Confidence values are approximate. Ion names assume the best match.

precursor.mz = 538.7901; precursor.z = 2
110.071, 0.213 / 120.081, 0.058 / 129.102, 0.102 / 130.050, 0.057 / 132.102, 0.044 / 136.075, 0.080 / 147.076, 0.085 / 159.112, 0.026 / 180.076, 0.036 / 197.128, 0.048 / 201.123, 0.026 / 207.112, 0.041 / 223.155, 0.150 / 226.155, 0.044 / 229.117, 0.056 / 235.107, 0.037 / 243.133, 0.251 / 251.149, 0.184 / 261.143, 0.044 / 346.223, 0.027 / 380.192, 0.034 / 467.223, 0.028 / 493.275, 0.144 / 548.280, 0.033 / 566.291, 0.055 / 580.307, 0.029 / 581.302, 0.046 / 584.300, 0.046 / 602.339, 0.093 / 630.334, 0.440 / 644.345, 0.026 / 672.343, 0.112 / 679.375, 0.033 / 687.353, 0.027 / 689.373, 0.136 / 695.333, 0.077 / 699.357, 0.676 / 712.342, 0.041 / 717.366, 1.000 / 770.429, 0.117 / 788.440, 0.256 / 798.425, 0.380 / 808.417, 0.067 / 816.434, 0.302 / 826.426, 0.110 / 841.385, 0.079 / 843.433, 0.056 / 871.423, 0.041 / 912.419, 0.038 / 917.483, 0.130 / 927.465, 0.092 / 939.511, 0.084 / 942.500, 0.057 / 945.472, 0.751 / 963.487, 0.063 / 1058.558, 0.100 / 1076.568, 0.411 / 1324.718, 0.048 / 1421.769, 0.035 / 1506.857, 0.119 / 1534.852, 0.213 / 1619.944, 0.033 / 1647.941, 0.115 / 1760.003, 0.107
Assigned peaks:
immonium H 110.071
y1 132.102
VE-CO internal 201.123
a2 223.155
VE internal 229.117
y2-H2O 243.133
b2 251.149
y2 261.143
b3-H2O 346.223
LEH internal 380.192
LEHS internal 467.223
b4 493.275
y5-H2O 566.291
y5 584.300
a5 602.339
b5 630.334
a6 689.373
y6-H2O 695.333
b6-H2O 699.357
b6 717.366
a7 788.440
b7-H2O 798.425
y7-H2O 808.417
b7 816.434
y7 826.426
a8 917.483
b8-H2O 927.465
y8 939.511
b8 945.472
precursor 1076.568
First choice: HLLEHSVEL
Estimated confidence: 0.99
Modifications: none | Chemical formula: C48H77N13O15 | Precursor mass error: -0.5 ppm | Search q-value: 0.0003 | Protein match: Focadhesin (FOCAD, Q5VW36) | Precursor neutral mass: 1075.566 Da | Order not fixed by the main ion series: L3-E4

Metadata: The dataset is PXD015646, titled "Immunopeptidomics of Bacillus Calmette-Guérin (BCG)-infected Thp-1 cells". The sample: organism: Homo sapiens infected with Mycobacterium bovis BCG; strain: THP-1; material: macrophage-like cells (PMA-differentiated); treatment: infection with BCG-GFP; extract: HLA class I-bound peptides (W6/32 immunoprecipitation); fraction: pooled odd HPLC fractions. Protease treatment was omitted before the peptides were measured. Note that the instrument was Orbitrap Fusion Lumos.